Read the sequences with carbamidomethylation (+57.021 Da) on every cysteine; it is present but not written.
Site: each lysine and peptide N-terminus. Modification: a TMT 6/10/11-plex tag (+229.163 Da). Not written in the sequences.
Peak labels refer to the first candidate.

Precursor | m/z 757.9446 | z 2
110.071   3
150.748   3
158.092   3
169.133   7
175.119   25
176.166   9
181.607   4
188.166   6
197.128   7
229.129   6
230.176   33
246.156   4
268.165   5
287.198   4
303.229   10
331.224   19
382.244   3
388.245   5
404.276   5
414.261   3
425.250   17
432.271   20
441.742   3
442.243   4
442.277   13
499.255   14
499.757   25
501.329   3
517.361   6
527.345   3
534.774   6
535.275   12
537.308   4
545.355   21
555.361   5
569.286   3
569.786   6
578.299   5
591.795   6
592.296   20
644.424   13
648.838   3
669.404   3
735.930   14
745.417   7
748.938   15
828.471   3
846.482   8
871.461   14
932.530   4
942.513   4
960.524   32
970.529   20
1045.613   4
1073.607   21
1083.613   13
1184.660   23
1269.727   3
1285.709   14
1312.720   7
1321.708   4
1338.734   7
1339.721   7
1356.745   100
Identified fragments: y1 = 175.119 | y2 = 246.156 | y4 = 442.277 | y5 = 555.361 | y6 = 669.404 | y8 = 871.461 | y9 = 970.529 | y10 = 1083.613 | y11 = 1184.660 | b4 = 644.424 | b6 = 846.482 | b7 = 960.524 | b8 = 1073.607 | b10 = 1269.727 | y1-17 = 158.092 | y2-17 = 229.129 | y4-17 = 425.250 | b6-18 = 828.471 | b7-18 = 942.513 | a7 = 932.530 | a8 = 1045.613 | precursor-18^2 = 748.938 | internal-PV-28 = 169.133 | internal-PV = 197.128 | internal-PVA = 268.165
Hits:
- TTIVDSNLPVAR, 99%
Mods: only the fixed ones | Chemical formula: C63[13C]4H116N17[15N]O21 | Calculated mass: 1513.8667 Da | Mass error: +5.2 ppm | Intensity explained: 39% | Backbone bonds with an ion: 9 of 11 | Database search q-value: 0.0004 | Protein match: D-mannonate oxidoreductase (uxuB, P39160) | Protein positions: 2-13 | Observed mass: 1513.875 Da | Order taken from the database: D5-S6, P9-V10

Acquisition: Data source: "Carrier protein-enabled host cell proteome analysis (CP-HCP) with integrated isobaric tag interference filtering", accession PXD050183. Organism(s): Escherichia coli. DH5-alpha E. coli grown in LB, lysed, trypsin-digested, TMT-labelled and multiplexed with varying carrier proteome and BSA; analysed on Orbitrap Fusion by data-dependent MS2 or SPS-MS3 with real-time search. Sample details: strain: DH5-alpha; material: cell lysate digest; medium: LB broth. Proteins were digested with trypsin. Instrument: Orbitrap Fusion (fragmentation by HCD).